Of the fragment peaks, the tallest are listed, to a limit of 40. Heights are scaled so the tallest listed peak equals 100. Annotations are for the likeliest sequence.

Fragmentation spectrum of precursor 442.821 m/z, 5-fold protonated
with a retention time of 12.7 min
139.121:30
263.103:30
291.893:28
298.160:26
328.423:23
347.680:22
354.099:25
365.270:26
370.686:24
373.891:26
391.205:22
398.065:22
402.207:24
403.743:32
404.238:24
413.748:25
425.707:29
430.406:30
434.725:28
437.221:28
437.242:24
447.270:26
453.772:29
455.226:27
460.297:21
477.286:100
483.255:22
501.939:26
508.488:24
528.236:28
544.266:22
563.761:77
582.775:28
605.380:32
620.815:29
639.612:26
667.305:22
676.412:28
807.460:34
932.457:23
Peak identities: y(4) (477.286) | y(5) +K (605.380) | y(6) +A (676.412) | y(7) +M (807.460) | y(7)^2 (404.238) | b(10)^2 (563.761) | b(7)-NH3^2 (425.707)
Leading candidate: KGQKYFDSGDYNMAKAKMK - very likely
Modifications: none
Chemical formula: C97H152N26O29S2
Cleavages seen: 5 of 18
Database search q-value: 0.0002
Precursor neutral mass: 2209.069 Da

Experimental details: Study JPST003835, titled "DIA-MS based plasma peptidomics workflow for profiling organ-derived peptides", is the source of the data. Species: Mus musculus. The study builds a DIA-MS peptidomics workflow for mouse plasma, using organ-derived peptides to make empirical spectral libraries. Peptide extracts from plasma and eleven organs were acquired by DDA and DIA, used to build libraries, and then applied to plasma DIA data. Sample conditions: material: kidney; extract: endogenous peptide extract. Digestion protocol: none (no protease). The instrument in this experiment was timsTOF HT.